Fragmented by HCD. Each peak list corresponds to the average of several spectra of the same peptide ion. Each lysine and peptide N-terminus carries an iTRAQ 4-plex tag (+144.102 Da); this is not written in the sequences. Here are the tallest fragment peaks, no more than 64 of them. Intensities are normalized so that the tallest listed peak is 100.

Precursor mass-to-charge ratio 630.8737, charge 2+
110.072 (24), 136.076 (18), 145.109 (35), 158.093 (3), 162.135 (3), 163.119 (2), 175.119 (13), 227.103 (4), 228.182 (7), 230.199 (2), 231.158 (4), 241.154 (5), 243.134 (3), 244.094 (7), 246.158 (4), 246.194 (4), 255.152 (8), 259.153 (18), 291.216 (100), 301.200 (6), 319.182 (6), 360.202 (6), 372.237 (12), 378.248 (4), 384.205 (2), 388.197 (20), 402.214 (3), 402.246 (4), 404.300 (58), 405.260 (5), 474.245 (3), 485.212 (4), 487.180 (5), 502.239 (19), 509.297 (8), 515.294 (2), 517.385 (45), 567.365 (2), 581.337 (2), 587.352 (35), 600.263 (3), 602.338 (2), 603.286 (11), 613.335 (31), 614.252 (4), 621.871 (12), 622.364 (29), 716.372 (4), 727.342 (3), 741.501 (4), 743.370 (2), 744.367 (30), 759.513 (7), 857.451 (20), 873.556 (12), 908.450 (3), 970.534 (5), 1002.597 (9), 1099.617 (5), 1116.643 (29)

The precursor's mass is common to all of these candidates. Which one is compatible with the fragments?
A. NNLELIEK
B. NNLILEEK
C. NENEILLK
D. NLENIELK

C
For the b and y ions, the match counts are 4 for A, 4 for B, 12 for C and 7 for D.

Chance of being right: 99%
Fragment ions:
ion	m/z
tag ion	145.109
a1	231.158
int. EI	243.134
int. EN	244.094
b1	259.153
y1	291.216
a2	360.202
b2	388.197
y2	404.300
a3	474.245
b3-NH3	485.212
b3	502.239
y3	517.385
b4-NH3	614.252
precursor-H2O 2+	621.871
precursor-NH3 2+	622.364
a5	716.372
b5-NH3	727.342
y5-H2O	741.501
b5	744.367
y5	759.513
b6	857.451
y6	873.556
b7	970.534
y7	1002.597